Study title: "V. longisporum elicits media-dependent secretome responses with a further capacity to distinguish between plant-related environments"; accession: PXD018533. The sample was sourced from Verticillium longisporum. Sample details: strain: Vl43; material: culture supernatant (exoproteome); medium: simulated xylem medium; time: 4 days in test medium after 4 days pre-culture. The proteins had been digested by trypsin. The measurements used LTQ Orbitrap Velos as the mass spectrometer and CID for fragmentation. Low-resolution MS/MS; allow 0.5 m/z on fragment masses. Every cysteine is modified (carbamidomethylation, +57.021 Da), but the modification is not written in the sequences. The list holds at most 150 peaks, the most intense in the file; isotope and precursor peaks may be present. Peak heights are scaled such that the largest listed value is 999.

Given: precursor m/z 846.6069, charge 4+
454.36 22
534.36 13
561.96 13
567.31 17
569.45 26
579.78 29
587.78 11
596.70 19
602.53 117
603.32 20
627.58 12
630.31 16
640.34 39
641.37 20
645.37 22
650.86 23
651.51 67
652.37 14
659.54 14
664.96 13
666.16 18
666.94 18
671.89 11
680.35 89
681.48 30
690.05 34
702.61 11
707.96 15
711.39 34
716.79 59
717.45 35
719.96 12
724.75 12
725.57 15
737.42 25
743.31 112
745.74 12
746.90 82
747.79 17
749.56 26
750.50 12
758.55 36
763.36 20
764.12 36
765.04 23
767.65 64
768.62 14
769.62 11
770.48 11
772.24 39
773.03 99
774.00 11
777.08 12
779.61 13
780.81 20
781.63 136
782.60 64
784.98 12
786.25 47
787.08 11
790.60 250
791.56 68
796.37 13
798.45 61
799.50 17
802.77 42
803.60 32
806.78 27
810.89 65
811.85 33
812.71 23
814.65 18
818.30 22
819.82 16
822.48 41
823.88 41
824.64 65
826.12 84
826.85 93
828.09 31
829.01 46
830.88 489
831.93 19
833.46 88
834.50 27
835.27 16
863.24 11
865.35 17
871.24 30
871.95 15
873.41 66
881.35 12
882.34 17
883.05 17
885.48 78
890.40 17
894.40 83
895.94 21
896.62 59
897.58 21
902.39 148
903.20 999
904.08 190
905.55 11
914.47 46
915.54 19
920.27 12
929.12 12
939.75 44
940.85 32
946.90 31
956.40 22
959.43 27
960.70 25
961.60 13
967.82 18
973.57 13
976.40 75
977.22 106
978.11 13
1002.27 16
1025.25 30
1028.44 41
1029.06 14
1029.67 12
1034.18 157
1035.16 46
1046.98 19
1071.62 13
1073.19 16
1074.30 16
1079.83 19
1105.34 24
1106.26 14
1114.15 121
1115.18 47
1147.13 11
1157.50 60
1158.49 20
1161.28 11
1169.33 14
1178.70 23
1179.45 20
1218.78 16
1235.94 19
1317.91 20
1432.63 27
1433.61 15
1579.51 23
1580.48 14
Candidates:
1) AGSTHILSFNECDM(ox)PSQCNM(ox)DASSAADAHVK: 99%
PTMs: oxidation on M14 and oxidation on M20
Elemental formula: C135H211N41O53S4
Bond coverage: 15 of 30
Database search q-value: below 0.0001
Measured neutral mass: 3382.398 Da
Residues the ladder does not order: A1-L7, S8-F9, P15-S16, C18-D21, D27-K31
Peak annotations: y17++ (903.20), b14++ (790.60), y19++ (1034.18), y24+++ (902.39), y20++ (1114.15), y17+++ (602.53), y20+++ (743.31), b7 (680.35), y14++ (746.90), y9 (885.48), y18++ (976.40), y15++ (810.89), y8 (798.45), b11 (1157.50), b9 (914.47), b10 (1028.44), y6 (640.34), y7 (711.39), b7 isotope (681.48), b13 (1432.63), y5 (569.45), b14 (1579.51), y10 (956.40), y6 isotope (641.37), b11 isotope (1158.49), b9 isotope (915.54), y8 isotope (799.50), b13 isotope (1433.61), b14 isotope (1580.48)